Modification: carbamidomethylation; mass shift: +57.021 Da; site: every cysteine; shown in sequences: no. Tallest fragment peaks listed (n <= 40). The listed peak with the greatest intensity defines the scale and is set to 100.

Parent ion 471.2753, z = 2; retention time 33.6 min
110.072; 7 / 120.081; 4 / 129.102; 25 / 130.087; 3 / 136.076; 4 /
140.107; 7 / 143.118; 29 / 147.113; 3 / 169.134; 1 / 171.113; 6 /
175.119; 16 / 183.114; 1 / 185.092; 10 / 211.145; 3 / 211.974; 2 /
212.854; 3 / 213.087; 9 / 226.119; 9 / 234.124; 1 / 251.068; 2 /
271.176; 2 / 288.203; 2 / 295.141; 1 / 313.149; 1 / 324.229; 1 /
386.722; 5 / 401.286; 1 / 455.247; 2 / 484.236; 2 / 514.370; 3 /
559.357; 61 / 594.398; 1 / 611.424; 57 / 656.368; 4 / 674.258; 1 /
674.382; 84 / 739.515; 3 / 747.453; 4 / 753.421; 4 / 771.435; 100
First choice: AVPDSK(prop)IR - 0.90
Mods: propionylation on K6
Formula: C41H72N12O13
Calculated mass: 940.5342 Da
Precursor mass error: +2.0 ppm
Intensity explained: 67%
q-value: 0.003
Source protein: Large ribosomal subunit protein uL16 (RPL10, P41805)
Position in protein: 25-32
Neutral mass: 940.536 Da
Marked peaks: a2 143.118, b2 171.113, y1 175.119, internal PD-CO 185.092, internal PD 213.087, y2-NH3 271.176, y2 288.203, y4 559.357, y5-H2O 656.368, y5 674.382, y6-H2O 753.421, y6 771.435

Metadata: The material is from Saccharomyces cerevisiae. The study develops a filter-aided sample preparation method using acidified ethanol to extract histones from yeast and mammalian cells, aiming to preserve histone integrity and prevent H3 N-terminal clipping. Histone modifications are then profiled by LC-MS/MS, including in fungal clinical isolates available in small amounts. Protease used: trypsin. What were the spectra measured on? Q Exactive HF.